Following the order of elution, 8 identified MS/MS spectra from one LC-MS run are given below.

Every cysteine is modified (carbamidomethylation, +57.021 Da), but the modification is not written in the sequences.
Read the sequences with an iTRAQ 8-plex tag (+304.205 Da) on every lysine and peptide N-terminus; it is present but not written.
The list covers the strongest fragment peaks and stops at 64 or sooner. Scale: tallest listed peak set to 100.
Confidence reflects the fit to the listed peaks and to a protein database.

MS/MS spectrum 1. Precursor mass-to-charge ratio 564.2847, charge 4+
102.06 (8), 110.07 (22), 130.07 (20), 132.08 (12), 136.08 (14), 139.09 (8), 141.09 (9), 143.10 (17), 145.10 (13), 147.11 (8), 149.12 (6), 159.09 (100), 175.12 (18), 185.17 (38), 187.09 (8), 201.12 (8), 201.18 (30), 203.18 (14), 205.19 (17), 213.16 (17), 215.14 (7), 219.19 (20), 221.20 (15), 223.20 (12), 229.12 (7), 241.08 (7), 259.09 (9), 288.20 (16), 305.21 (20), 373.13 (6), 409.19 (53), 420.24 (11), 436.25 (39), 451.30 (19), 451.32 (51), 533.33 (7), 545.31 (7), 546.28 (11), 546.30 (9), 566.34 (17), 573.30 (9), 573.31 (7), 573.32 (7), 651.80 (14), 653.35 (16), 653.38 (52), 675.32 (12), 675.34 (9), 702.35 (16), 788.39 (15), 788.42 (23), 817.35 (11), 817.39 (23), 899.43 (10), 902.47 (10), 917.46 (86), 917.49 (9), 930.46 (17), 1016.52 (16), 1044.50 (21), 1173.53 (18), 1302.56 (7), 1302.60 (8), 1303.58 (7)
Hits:
1) MHEDINEEWISDK | 99%
Chemical formula: C84[13C]14H152N24[15N]2O32S
Calculated monoisotopic mass: 2253.1197 Da
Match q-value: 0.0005
Order not shown by the fragments: W9-I10
Ions assigned:
102.06 8 imm E
110.07 22 imm H
130.07 20 unassigned
132.08 12 unassigned
136.08 14 unassigned
139.09 8 unassigned
141.09 9 unassigned
143.10 17 unassigned
145.10 13 unassigned
147.11 8 unassigned
149.12 6 unassigned
159.09 100 imm W
175.12 18 unassigned
185.17 38 unassigned
187.09 8 unassigned
201.12 8 internal-IS
201.18 30 unassigned
203.18 14 unassigned
205.19 17 unassigned
213.16 17 unassigned
215.14 7 unassigned
219.19 20 unassigned
221.20 15 unassigned
223.20 12 unassigned
229.12 7 unassigned
241.08 7 internal-EE-H2O
259.09 9 internal-EE
288.20 16 unassigned
305.21 20 intact tag
373.13 6 unassigned
409.19 53 b4 2+
420.24 11 unassigned
436.25 39 b1
451.30 19 unassigned
451.32 51 y1
533.33 7 unassigned
545.31 7 a2
546.28 11 unassigned
546.30 9 unassigned
566.34 17 y2
573.30 9 unassigned
573.31 7 b2
573.32 7 unassigned
651.80 14 b8 2+
653.35 16 unassigned
653.38 52 y3
675.32 12 unassigned
675.34 9 unassigned
702.35 16 b3
788.39 15 unassigned
788.42 23 unassigned
817.35 11 unassigned
817.39 23 b4
899.43 10 unassigned
902.47 10 a5
917.46 86 unassigned
917.49 9 unassigned
930.46 17 b5
1016.52 16 unassigned
1044.50 21 b6
1173.53 18 b7
1302.56 7 unassigned
1302.60 8 b8
1303.58 7 unassigned

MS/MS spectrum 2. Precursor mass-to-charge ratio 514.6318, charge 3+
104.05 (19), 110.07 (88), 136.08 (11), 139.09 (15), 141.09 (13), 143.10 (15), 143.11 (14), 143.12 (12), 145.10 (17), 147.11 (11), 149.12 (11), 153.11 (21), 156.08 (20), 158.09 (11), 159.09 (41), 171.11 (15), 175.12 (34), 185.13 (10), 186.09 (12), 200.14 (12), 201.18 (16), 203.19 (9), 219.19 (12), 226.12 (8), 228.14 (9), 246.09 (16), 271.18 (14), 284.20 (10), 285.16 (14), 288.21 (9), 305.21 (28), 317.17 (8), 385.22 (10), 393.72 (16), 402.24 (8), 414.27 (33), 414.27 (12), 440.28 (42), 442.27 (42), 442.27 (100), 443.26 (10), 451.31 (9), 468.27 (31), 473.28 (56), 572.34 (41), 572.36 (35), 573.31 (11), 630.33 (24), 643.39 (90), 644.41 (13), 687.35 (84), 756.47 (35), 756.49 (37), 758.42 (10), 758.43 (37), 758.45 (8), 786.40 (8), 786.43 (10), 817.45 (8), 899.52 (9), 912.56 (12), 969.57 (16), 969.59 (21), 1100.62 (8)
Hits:
1) HMGGVLAVANIR | 99%
Chemical formula: C60[13C]7H116N21[15N]O17S
Calculated monoisotopic mass: 1540.8815 Da
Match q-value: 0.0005
Order not shown by the fragments: none
Ions assigned:
104.05 19 imm M
110.07 88 imm H
136.08 11 unassigned
139.09 15 unassigned
141.09 13 unassigned
143.10 15 unassigned
143.11 14 unassigned
143.12 12 internal-AV-CO
145.10 17 unassigned
147.11 11 unassigned
149.12 11 unassigned
153.11 21 unassigned
156.08 20 unassigned
158.09 11 y1-NH3
159.09 41 unassigned
171.11 15 internal-AV
175.12 34 y1
185.13 10 internal-LA
186.09 12 internal-AN
200.14 12 internal-NI-CO
201.18 16 unassigned
203.19 9 unassigned
219.19 12 unassigned
226.12 8 unassigned
228.14 9 internal-NI
246.09 16 unassigned
271.18 14 y2-NH3
284.20 10 internal-VLA
285.16 14 internal-VAN
288.21 9 y2
305.21 28 unassigned
317.17 8 unassigned
385.22 10 y3-NH3
393.72 16 b5 2+
402.24 8 y3
414.27 33 unassigned
414.27 12 a1
440.28 42 unassigned
442.27 42 unassigned
442.27 100 b1
443.26 10 unassigned
451.31 9 unassigned
468.27 31 unassigned
473.28 56 y4
572.34 41 unassigned
572.36 35 y5
573.31 11 b2
630.33 24 b3
643.39 90 y6
644.41 13 unassigned
687.35 84 b4
756.47 35 y7
756.49 37 unassigned
758.42 10 unassigned
758.43 37 a5
758.45 8 unassigned
786.40 8 unassigned
786.43 10 b5
817.45 8 unassigned
899.52 9 b6
912.56 12 y9
969.57 16 unassigned
969.59 21 y10
1100.62 8 y11

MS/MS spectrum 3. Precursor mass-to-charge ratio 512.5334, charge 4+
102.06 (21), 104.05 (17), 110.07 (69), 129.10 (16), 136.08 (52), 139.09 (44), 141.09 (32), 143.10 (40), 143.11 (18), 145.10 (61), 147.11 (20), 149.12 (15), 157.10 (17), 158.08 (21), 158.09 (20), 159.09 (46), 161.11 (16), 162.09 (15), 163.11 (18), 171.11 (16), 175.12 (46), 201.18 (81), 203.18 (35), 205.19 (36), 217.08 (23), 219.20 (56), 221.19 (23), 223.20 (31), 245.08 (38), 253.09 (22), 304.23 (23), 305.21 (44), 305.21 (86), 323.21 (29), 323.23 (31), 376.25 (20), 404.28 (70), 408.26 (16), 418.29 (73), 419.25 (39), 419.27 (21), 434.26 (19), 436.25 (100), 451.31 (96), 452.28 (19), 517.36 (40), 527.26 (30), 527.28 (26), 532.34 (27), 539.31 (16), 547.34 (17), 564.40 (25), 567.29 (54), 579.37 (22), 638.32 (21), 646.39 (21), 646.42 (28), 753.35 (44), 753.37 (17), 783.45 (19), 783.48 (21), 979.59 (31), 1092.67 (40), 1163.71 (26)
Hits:
1) IVAEEAWENHLK | 90%
Chemical formula: C79[13C]14H147N23[15N]2O26
Calculated monoisotopic mass: 2046.1359 Da
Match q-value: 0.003
Order not shown by the fragments: A3-H10
Ions assigned:
102.06 21 imm E
104.05 17 unassigned
110.07 69 imm H
129.10 16 unassigned
136.08 52 unassigned
139.09 44 unassigned
141.09 32 unassigned
143.10 40 unassigned
143.11 18 unassigned
145.10 61 unassigned
147.11 20 unassigned
149.12 15 unassigned
157.10 17 unassigned
158.08 21 unassigned
158.09 20 unassigned
159.09 46 imm W
161.11 16 unassigned
162.09 15 unassigned
163.11 18 unassigned
171.11 16 unassigned
175.12 46 unassigned
201.18 81 unassigned
203.18 35 unassigned
205.19 36 unassigned
217.08 23 unassigned
219.20 56 unassigned
221.19 23 unassigned
223.20 31 unassigned
245.08 38 unassigned
253.09 22 unassigned
304.23 23 unassigned
305.21 44 unassigned
305.21 86 intact tag
323.21 29 unassigned
323.23 31 unassigned
376.25 20 unassigned
404.28 70 unassigned
408.26 16 unassigned
418.29 73 b1
419.25 39 unassigned
419.27 21 unassigned
434.26 19 unassigned
436.25 100 unassigned
451.31 96 y1
452.28 19 unassigned
517.36 40 b2
527.26 30 unassigned
527.28 26 unassigned
532.34 27 unassigned
539.31 16 unassigned
547.34 17 unassigned
564.40 25 y2
567.29 54 unassigned
579.37 22 unassigned
638.32 21 unassigned
646.39 21 unassigned
646.42 28 unassigned
753.35 44 unassigned
753.37 17 unassigned
783.45 19 unassigned
783.48 21 unassigned
979.59 31 unassigned
1092.67 40 unassigned
1163.71 26 unassigned

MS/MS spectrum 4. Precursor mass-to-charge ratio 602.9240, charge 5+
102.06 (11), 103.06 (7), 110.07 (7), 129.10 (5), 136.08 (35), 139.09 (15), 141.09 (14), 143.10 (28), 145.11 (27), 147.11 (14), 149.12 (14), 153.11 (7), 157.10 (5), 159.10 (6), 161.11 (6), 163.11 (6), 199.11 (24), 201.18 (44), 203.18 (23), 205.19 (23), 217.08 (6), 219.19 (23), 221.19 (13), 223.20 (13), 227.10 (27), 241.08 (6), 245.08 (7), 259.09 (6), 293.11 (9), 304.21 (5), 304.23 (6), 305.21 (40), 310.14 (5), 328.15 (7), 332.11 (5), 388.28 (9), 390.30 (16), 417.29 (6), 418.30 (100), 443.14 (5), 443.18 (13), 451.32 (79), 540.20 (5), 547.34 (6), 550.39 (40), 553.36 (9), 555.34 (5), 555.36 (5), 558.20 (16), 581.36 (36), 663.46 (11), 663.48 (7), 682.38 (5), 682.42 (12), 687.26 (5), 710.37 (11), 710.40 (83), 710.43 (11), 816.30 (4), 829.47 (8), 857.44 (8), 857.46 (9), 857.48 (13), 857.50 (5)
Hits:
1) IYEFPETDDEEENKLVK | 90%
Chemical formula: C114[13C]21H212N29[15N]3O44
Calculated monoisotopic mass: 3009.5951 Da
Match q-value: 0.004
Order not shown by the fragments: P5-L15
Ions assigned:
102.06 11 imm E
103.06 7 unassigned
110.07 7 unassigned
129.10 5 unassigned
136.08 35 imm Y
139.09 15 unassigned
141.09 14 unassigned
143.10 28 unassigned
145.11 27 unassigned
147.11 14 unassigned
149.12 14 unassigned
153.11 7 unassigned
157.10 5 unassigned
159.10 6 unassigned
161.11 6 unassigned
163.11 6 unassigned
199.11 24 internal-PE-CO
201.18 44 unassigned
203.18 23 unassigned
205.19 23 unassigned
217.08 6 internal-TD
219.19 23 unassigned
221.19 13 unassigned
223.20 13 unassigned
227.10 27 internal-PE
241.08 6 internal-EE-H2O
245.08 7 internal-DE
259.09 6 internal-EE
293.11 9 internal-YE
304.21 5 unassigned
304.23 6 unassigned
305.21 40 intact tag
310.14 5 internal-PET-H2O
328.15 7 internal-PET
332.11 5 internal-TDD
388.28 9 unassigned
390.30 16 a1
417.29 6 unassigned
418.30 100 b1
443.14 5 unassigned
443.18 13 internal-PETD
451.32 79 y1
540.20 5 unassigned
547.34 6 unassigned
550.39 40 y2
553.36 9 a2
555.34 5 unassigned
555.36 5 unassigned
558.20 16 internal-PETDD
581.36 36 b2
663.46 11 unassigned
663.48 7 unassigned
682.38 5 unassigned
682.42 12 a3
687.26 5 unassigned
710.37 11 unassigned
710.40 83 b3
710.43 11 unassigned
816.30 4 unassigned
829.47 8 a4
857.44 8 unassigned
857.46 9 unassigned
857.48 13 b4
857.50 5 unassigned

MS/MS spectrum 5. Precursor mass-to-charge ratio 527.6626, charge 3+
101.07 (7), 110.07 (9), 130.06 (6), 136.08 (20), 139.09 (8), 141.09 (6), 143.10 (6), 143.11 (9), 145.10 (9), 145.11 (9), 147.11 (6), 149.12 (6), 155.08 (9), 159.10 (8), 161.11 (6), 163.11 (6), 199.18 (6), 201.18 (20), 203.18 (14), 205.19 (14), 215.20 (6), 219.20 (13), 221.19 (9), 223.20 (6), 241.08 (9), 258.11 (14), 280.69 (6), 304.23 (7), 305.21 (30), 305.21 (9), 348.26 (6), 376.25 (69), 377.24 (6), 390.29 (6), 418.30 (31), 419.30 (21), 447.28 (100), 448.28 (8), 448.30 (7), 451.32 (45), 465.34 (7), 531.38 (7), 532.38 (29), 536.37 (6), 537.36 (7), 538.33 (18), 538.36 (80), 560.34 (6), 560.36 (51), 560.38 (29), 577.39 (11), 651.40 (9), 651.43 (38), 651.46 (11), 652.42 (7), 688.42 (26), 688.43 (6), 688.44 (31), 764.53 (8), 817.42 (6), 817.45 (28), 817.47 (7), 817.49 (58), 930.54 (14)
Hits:
1) AALQELLSK | 99%
Chemical formula: C57[13C]14H125N17[15N]2O20
Calculated monoisotopic mass: 1579.9759 Da
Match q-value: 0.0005
Order not shown by the fragments: none
Ions assigned:
101.07 7 unassigned
110.07 9 unassigned
130.06 6 unassigned
136.08 20 unassigned
139.09 8 unassigned
141.09 6 unassigned
143.10 6 unassigned
143.11 9 unassigned
145.10 9 unassigned
145.11 9 unassigned
147.11 6 unassigned
149.12 6 unassigned
155.08 9 unassigned
159.10 8 unassigned
161.11 6 unassigned
163.11 6 unassigned
199.18 6 unassigned
201.18 20 unassigned
203.18 14 unassigned
205.19 14 unassigned
215.20 6 unassigned
219.20 13 unassigned
221.19 9 unassigned
223.20 6 unassigned
241.08 9 unassigned
258.11 14 internal-QE
280.69 6 unassigned
304.23 7 unassigned
305.21 30 unassigned
305.21 9 intact tag
348.26 6 a1
376.25 69 b1
377.24 6 unassigned
390.29 6 unassigned
418.30 31 unassigned
419.30 21 a2
447.28 100 b2
448.28 8 unassigned
448.30 7 unassigned
451.32 45 y1
465.34 7 unassigned
531.38 7 unassigned
532.38 29 a3
536.37 6 unassigned
537.36 7 unassigned
538.33 18 unassigned
538.36 80 y2
560.34 6 unassigned
560.36 51 b3
560.38 29 unassigned
577.39 11 unassigned
651.40 9 unassigned
651.43 38 y3
651.46 11 unassigned
652.42 7 unassigned
688.42 26 unassigned
688.43 6 b4
688.44 31 unassigned
764.53 8 y4
817.42 6 unassigned
817.45 28 unassigned
817.47 7 b5
817.49 58 unassigned
930.54 14 b6

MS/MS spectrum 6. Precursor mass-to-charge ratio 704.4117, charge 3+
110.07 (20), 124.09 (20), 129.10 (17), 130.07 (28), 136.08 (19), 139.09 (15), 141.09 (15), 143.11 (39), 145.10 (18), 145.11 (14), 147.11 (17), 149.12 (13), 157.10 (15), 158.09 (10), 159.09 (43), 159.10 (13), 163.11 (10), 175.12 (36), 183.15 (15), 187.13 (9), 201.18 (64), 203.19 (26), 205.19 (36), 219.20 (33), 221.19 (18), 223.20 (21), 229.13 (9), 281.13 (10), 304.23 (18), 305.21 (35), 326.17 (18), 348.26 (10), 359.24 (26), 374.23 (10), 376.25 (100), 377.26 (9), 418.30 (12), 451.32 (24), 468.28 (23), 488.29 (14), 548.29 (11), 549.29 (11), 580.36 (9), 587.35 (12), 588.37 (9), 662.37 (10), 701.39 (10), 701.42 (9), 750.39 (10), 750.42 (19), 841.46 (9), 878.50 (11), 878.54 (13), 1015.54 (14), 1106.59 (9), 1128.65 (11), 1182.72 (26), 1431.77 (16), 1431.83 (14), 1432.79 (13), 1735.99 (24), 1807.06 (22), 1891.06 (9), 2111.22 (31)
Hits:
1) APLDLDKYVEIAR | 99%
Chemical formula: C82[13C]14H159N23[15N]2O27
Calculated monoisotopic mass: 2110.2248 Da
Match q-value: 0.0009
Order not shown by the fragments: P2-D4, L5-D6, V9-E10, I11-A12
Ions assigned:
110.07 20 unassigned
124.09 20 unassigned
129.10 17 unassigned
130.07 28 unassigned
136.08 19 imm Y
139.09 15 unassigned
141.09 15 unassigned
143.11 39 unassigned
145.10 18 unassigned
145.11 14 unassigned
147.11 17 unassigned
149.12 13 unassigned
157.10 15 unassigned
158.09 10 y1-NH3
159.09 43 unassigned
159.10 13 unassigned
163.11 10 unassigned
175.12 36 y1
183.15 15 unassigned
187.13 9 unassigned
201.18 64 unassigned
203.19 26 unassigned
205.19 36 unassigned
219.20 33 unassigned
221.19 18 unassigned
223.20 21 unassigned
229.13 9 unassigned
281.13 10 unassigned
304.23 18 unassigned
305.21 35 intact tag
326.17 18 internal-PLD
348.26 10 a1
359.24 26 y3
374.23 10 unassigned
376.25 100 b1
377.26 9 unassigned
418.30 12 unassigned
451.32 24 unassigned
468.28 23 unassigned
488.29 14 unassigned
548.29 11 unassigned
549.29 11 unassigned
580.36 9 unassigned
587.35 12 y5
588.37 9 unassigned
662.37 10 unassigned
701.39 10 unassigned
701.42 9 b4
750.39 10 unassigned
750.42 19 y6
841.46 9 unassigned
878.50 11 unassigned
878.54 13 unassigned
1015.54 14 unassigned
1106.59 9 unassigned
1128.65 11 unassigned
1182.72 26 y7
1431.77 16 unassigned
1431.83 14 unassigned
1432.79 13 unassigned
1735.99 24 y12
1807.06 22 unassigned
1891.06 9 unassigned
2111.22 31 unassigned

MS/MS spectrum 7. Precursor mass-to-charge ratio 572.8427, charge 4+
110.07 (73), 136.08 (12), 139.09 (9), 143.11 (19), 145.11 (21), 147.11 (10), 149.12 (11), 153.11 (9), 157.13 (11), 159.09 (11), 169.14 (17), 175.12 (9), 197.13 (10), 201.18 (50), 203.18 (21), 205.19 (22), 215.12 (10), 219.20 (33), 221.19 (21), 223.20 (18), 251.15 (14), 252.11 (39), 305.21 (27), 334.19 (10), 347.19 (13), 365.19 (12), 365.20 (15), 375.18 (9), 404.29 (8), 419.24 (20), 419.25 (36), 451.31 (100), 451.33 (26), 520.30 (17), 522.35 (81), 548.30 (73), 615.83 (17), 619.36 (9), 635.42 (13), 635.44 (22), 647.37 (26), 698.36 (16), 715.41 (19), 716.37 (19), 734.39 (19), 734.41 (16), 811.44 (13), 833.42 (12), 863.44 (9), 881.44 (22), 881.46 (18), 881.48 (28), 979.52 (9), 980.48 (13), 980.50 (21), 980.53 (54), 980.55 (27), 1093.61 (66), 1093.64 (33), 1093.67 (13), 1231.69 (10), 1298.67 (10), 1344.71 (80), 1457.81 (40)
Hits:
1) NEVSFVIHNLPVLAK | 99%
Chemical formula: C92[13C]14H174N26[15N]2O27
Calculated monoisotopic mass: 2287.3514 Da
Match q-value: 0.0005
Order not shown by the fragments: H8-N9, P11-V12
Ions assigned:
110.07 73 imm H
136.08 12 unassigned
139.09 9 unassigned
143.11 19 unassigned
145.11 21 unassigned
147.11 10 unassigned
149.12 11 unassigned
153.11 9 unassigned
157.13 11 unassigned
159.09 11 unassigned
169.14 17 unassigned
175.12 9 unassigned
197.13 10 unassigned
201.18 50 unassigned
203.18 21 unassigned
205.19 22 unassigned
215.12 10 unassigned
219.20 33 unassigned
221.19 21 unassigned
223.20 18 unassigned
251.15 14 unassigned
252.11 39 unassigned
305.21 27 intact tag
334.19 10 unassigned
347.19 13 unassigned
365.19 12 unassigned
365.20 15 unassigned
375.18 9 unassigned
404.29 8 unassigned
419.24 20 unassigned
419.25 36 b1
451.31 100 y1
451.33 26 unassigned
520.30 17 a2
522.35 81 y2
548.30 73 b2
615.83 17 unassigned
619.36 9 a3
635.42 13 unassigned
635.44 22 y3
647.37 26 b3
698.36 16 unassigned
715.41 19 unassigned
716.37 19 b4-H2O
734.39 19 unassigned
734.41 16 b4
811.44 13 unassigned
833.42 12 unassigned
863.44 9 unassigned
881.44 22 unassigned
881.46 18 b5
881.48 28 unassigned
979.52 9 unassigned
980.48 13 unassigned
980.50 21 unassigned
980.53 54 b6
980.55 27 unassigned
1093.61 66 b7
1093.64 33 unassigned
1093.67 13 unassigned
1231.69 10 unassigned
1298.67 10 unassigned
1344.71 80 b9
1457.81 40 b10

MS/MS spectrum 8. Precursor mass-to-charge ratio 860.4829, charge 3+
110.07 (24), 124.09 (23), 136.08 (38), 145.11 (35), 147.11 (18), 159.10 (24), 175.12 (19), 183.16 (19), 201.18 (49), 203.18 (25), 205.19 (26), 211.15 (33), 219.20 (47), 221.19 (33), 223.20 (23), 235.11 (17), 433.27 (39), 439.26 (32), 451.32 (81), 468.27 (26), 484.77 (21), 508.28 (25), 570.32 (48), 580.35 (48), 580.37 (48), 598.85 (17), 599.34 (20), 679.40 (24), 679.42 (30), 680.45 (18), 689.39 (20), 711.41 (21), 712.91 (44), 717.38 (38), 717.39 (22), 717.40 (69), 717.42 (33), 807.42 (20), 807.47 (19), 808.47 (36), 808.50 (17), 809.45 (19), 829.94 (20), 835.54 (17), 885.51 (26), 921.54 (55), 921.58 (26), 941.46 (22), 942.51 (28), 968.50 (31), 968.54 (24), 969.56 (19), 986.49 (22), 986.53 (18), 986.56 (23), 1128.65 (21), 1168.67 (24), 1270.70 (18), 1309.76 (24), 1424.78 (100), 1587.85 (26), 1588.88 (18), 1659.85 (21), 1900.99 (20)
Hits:
1) QHFPATPLLDYALEVEK | 99%
Chemical formula: C106[13C]14H187N27[15N]2O33
Calculated monoisotopic mass: 2578.4256 Da
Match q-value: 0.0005
Order not shown by the fragments: P4-T6, P7-L8
Ions assigned:
110.07 24 imm H
124.09 23 unassigned
136.08 38 imm Y
145.11 35 unassigned
147.11 18 unassigned
159.10 24 unassigned
175.12 19 unassigned
183.16 19 unassigned
201.18 49 unassigned
203.18 25 unassigned
205.19 26 unassigned
211.15 33 unassigned
219.20 47 unassigned
221.19 33 unassigned
223.20 23 unassigned
235.11 17 unassigned
433.27 39 b1
439.26 32 unassigned
451.32 81 y1
468.27 26 unassigned
484.77 21 b6-H2O 2+
508.28 25 unassigned
570.32 48 b2
580.35 48 y2
580.37 48 unassigned
598.85 17 b8 2+
599.34 20 unassigned
679.40 24 unassigned
679.42 30 y3
680.45 18 unassigned
689.39 20 unassigned
711.41 21 unassigned
712.91 44 unassigned
717.38 38 unassigned
717.39 22 unassigned
717.40 69 b3
717.42 33 unassigned
807.42 20 unassigned
807.47 19 unassigned
808.47 36 y4
808.50 17 unassigned
809.45 19 unassigned
829.94 20 b12 2+
835.54 17 unassigned
885.51 26 unassigned
921.54 55 y5
921.58 26 unassigned
941.46 22 unassigned
942.51 28 b14-NH3 2+
968.50 31 unassigned
968.54 24 b6-H2O
969.56 19 unassigned
986.49 22 unassigned
986.53 18 b6
986.56 23 unassigned
1128.65 21 unassigned
1168.67 24 unassigned
1270.70 18 y8
1309.76 24 b9
1424.78 100 b10
1587.85 26 b11
1588.88 18 unassigned
1659.85 21 unassigned
1900.99 20 b14

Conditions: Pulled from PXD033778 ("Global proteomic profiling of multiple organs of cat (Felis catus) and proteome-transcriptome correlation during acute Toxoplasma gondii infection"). Organism: Felis catus. Sample conditions: time: 7 days post-infection. Enzyme used for proteolysis: trypsin. MS used: TripleTOF 5600.